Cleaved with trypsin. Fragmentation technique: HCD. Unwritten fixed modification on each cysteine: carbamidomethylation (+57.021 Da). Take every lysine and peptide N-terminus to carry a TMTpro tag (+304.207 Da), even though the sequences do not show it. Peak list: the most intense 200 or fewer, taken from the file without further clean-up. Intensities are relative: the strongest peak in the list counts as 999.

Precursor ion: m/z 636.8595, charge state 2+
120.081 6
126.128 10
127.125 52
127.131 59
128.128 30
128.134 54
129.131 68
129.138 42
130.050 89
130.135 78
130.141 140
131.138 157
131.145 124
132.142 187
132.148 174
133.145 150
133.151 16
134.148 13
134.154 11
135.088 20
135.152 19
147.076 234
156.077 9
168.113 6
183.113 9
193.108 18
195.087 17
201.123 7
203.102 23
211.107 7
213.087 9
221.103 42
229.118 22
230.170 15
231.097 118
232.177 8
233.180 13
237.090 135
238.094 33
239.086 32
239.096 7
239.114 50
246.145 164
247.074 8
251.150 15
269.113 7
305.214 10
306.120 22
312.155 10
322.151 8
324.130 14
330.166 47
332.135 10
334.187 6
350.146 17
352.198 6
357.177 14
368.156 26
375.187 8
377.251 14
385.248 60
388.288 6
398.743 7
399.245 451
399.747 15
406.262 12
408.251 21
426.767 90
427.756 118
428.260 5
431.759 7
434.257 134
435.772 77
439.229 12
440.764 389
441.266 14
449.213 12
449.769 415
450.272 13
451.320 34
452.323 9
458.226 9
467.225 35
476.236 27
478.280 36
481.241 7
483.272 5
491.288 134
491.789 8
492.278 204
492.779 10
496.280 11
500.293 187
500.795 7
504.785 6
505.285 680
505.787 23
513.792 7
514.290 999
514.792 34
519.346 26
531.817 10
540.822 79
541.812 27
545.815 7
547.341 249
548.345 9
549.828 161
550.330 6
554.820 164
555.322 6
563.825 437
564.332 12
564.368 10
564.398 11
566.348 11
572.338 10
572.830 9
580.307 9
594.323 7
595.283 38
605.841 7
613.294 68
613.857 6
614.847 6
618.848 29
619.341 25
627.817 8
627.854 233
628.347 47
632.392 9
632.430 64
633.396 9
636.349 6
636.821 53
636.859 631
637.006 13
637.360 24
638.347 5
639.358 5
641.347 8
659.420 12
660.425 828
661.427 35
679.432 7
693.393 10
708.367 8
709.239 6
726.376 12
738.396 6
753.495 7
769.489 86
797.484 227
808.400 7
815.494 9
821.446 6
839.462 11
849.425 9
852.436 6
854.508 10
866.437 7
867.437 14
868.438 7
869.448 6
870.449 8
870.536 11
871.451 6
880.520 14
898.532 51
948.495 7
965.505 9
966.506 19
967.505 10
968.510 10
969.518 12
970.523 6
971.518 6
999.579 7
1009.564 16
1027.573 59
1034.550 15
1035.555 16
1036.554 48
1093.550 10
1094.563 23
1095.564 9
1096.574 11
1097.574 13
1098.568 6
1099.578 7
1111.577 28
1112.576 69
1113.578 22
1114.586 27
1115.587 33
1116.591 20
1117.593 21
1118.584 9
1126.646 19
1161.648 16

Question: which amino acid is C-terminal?
Q, glutamine.

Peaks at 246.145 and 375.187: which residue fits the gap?
They sit 129.042 apart, and that matches glutamate (E) (residue mass 129.043).

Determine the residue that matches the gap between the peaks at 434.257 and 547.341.
For a gap of 113.084, the match is leucine or isoleucine (L/I), with residue mass 113.084.

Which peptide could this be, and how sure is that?
ELLHTEVQ [99%]

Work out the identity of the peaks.
reporter at 126.128, reporter at 127.125, reporter at 127.131, reporter at 128.128, reporter at 128.134, reporter at 129.131, reporter at 129.138, reporter at 130.135, reporter at 130.141, reporter at 131.138, reporter at 131.145, reporter at 132.142, reporter at 132.148, reporter at 133.145, reporter at 133.151, reporter at 134.148, reporter at 134.154, reporter at 135.152, y1 at 147.076, int TE-28 at 203.102, int TE-18 at 213.087, int HT-18 at 221.103, y2-17 at 229.118, int TE at 231.097, int HT at 239.114, y2 at 246.145, int LH at 251.150, tag ion at 305.214, int TEV-18 at 312.155, int TEV at 330.166, int LHT-18 at 334.187, int HTE-18 at 350.146, int LHT at 352.198, y3-18 at 357.177, int HTE at 368.156, y3 at 375.187, b4^2 at 399.245, b4^2 M+1 at 399.747, a1 at 406.262, b1 at 434.257, b5-18^2 at 440.764, b5-18^2 M+1 at 441.266, b5^2 at 449.769, b5^2 M+1 at 450.272, y4-18 at 458.226, int HTEV at 467.225, y4 at 476.236, int LHTE at 481.241, b6-18^2 at 505.285, b6-18^2 M+1 at 505.787, b6^2 at 514.290, b6^2 M+1 at 514.792, a2 at 519.346, b2 at 547.341, b2 M+1 at 548.345, b7-18^2 at 554.820, b7-18^2 M+1 at 555.322, b7^2 at 563.825, b7^2 M+1 at 564.332, y5-18 at 595.283, y5 at 613.294, prec-18^2 at 627.854, prec-17^2 at 628.347, a3 at 632.430, prec^2 at 636.859, prec^2 M+1 at 637.360, b3 at 660.425, b3 M+1 at 661.427, y6-18 at 708.367, y6 at 726.376, a4 at 769.489, b4 at 797.484, y7-18 at 821.446, y7 at 839.462, a5 at 870.536, b5-18 at 880.520, b5 at 898.532, a6 at 999.579, b6-18 at 1009.564, b6 at 1027.573, b7 at 1126.646

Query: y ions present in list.
y1, y2, y3, y4, y5, y6 and y7.

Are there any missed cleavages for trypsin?
None.

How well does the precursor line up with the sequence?
That is an error of -0.1 ppm, since the calculated m/z is 636.8596.